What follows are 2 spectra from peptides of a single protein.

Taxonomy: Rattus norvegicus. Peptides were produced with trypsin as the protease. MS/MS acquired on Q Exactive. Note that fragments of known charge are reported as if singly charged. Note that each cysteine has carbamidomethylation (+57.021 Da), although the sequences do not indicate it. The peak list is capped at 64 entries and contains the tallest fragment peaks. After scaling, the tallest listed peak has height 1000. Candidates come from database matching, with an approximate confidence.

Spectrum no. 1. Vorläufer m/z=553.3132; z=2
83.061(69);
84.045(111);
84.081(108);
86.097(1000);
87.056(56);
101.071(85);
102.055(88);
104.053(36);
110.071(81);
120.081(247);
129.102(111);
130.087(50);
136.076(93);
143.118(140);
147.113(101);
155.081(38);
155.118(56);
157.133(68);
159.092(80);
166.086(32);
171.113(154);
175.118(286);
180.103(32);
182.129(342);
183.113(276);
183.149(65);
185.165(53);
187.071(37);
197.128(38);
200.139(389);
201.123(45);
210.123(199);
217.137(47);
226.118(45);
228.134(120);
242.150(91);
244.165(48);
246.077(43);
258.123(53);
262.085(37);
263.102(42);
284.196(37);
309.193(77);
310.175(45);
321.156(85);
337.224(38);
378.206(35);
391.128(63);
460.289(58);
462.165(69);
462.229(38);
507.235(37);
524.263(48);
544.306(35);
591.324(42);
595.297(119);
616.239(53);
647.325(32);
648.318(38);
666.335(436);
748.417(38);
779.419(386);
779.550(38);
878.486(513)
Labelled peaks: {"y1 +R": 175.118, "y3 +WY": 524.263, "y4 +A": 595.297, "y5 +A": 666.335, "y6 +I": 779.419, "y7 +V": 878.486, "b2 +QV": 228.134, "y2-NH3": 321.156, "y3-NH3": 507.235, "b2-H2O": 210.123, "b3-H2O": 309.193, "b3-NH3": 310.175, "a1": 101.071, "a2": 200.139, "p-H2O++": 544.306, "int. AW": 258.123, "int. VIA": 284.196, "imm(Q-NH3)": 84.045, "imm(L/I)": 86.097, "imm(Y)": 136.076, "imm(W)": 159.092}
Call: QVVIAAWYR (confidence 99%)

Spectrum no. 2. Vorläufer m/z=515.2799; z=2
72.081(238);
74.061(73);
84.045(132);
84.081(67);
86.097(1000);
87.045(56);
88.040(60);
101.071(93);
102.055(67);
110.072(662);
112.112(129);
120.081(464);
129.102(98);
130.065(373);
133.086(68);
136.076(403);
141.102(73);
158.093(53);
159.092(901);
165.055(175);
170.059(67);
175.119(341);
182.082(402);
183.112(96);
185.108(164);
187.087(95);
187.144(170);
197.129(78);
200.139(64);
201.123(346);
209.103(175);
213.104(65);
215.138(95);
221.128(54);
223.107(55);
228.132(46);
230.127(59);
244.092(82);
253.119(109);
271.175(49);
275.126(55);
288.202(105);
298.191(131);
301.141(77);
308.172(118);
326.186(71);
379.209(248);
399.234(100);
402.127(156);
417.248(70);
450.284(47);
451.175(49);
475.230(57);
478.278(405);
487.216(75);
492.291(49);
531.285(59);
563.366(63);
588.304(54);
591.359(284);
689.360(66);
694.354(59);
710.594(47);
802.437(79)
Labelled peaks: {"y1 +Y": 182.082, "y2 +A": 253.119, "b2 +HA": 209.103, "b3 +V": 308.172, "b4 +A": 379.209, "b5 +V": 478.278, "b6 +I": 591.359, "a5": 450.284, "a6": 563.366, "imm(V)": 72.081, "imm(L/I)": 86.097, "imm(H)": 110.072, "imm(Y)": 136.076, "imm(W)": 159.092}
Call: HAVAVIWAY (confidence 99%)

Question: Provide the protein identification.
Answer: Unconventional myosin-Ib (Myo1b, Q05096).

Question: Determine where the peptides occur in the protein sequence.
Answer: QVVIAAWYR (731-739), HAVAVIWAY (839-847).

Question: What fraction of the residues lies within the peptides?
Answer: Sequence coverage is 2% (18 of 1136 residues).